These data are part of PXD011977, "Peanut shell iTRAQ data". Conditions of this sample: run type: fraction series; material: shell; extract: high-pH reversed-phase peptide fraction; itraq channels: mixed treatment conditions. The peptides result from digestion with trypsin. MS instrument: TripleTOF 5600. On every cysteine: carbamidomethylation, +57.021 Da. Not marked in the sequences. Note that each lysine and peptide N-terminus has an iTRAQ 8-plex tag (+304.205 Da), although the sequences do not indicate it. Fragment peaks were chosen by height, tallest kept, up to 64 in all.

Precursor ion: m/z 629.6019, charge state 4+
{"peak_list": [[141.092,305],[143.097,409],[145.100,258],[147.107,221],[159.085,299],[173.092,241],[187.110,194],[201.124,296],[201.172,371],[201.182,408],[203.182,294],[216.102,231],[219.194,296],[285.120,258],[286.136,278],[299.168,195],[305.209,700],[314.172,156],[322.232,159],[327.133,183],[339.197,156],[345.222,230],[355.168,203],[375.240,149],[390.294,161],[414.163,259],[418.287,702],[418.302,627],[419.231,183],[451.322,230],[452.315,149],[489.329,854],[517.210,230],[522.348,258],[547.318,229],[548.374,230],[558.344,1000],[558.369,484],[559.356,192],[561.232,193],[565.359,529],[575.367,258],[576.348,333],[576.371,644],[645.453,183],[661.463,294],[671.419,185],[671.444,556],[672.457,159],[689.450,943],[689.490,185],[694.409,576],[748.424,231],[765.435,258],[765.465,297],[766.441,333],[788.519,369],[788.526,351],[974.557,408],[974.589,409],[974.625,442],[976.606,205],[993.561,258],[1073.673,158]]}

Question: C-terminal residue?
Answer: Residue: lysine (K).

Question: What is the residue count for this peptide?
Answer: 18 residues long.

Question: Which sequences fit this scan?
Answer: IASLVADVFSNTEVAENK, probability 0.99

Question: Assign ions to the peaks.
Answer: {"y1": 451.322, "y2": 565.359, "y3": 694.409, "y4": 765.435, "y6": 993.561, "b1": 418.302, "b2": 489.329, "b3": 576.371, "b4": 689.450, "b5": 788.519, "b7": 974.589, "b8": 1073.673, "y3-NH3^2": 339.197, "y4-NH3": 748.424, "b3-H2O": 558.344, "b4-H2O": 671.444, "a1": 390.294, "a3": 548.374, "a4": 661.463}

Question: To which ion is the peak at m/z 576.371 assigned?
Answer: Ion: b3. m/z: 576.371. Corresponds to the first 3 residues (IAS), charge 1+.